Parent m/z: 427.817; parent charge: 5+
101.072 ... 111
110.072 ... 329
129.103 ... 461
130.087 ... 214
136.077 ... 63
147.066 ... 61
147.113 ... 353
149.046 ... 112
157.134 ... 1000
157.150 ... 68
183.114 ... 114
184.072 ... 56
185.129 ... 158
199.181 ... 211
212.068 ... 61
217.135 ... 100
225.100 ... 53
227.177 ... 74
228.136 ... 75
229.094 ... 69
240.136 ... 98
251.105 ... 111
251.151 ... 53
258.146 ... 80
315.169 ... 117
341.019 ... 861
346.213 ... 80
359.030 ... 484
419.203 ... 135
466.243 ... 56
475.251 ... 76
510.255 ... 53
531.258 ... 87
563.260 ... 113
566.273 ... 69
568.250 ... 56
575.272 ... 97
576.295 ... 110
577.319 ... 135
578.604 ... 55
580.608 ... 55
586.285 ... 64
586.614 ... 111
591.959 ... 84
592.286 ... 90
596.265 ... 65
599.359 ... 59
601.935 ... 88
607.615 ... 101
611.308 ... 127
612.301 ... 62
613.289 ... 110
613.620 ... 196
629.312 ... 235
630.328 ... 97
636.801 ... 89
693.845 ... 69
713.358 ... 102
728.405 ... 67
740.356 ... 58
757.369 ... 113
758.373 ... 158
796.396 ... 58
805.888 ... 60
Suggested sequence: ALLNNSHLFHQM[Oxidation]HTEAQK - moderate; or ALLNNSHLYHQMHTEAQK - very low
Observed mass: 2134.049 Da
Interpreted peaks for the leading candidate:
* 147.113 = y1
* 346.213 = y3
* 475.251 = y4
* 576.295 = y5
* 713.358 = y6
* 563.260 = y9^2
* 636.801 = y10^2
* 575.272 = y14^3
* 613.289 = y15^3
* 185.129 = b2
* 129.103 = y1-H2O
* 130.087 = y1-NH3
* 258.146 = y2-NH3
* 796.396 = y7-CH4SO
* 531.258 = y9-CH4SO^2
* 157.134 = a2
* 101.072 = Q immonium
* 110.072 = H immonium
* 613.620 = y15^3 isotope

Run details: The sample was sourced from Saccharomyces cerevisiae. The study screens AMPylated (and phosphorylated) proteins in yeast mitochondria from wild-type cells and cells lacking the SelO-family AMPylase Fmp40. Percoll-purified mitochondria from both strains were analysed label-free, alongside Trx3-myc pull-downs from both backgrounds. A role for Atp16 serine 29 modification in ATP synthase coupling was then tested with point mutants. Sample conditions: material: mitochondria; genotype: wild type; method: Orbitrap Exploris 480, DDA positive mode. Proteins were cut into peptides with trypsin. Fragmentation: HCD.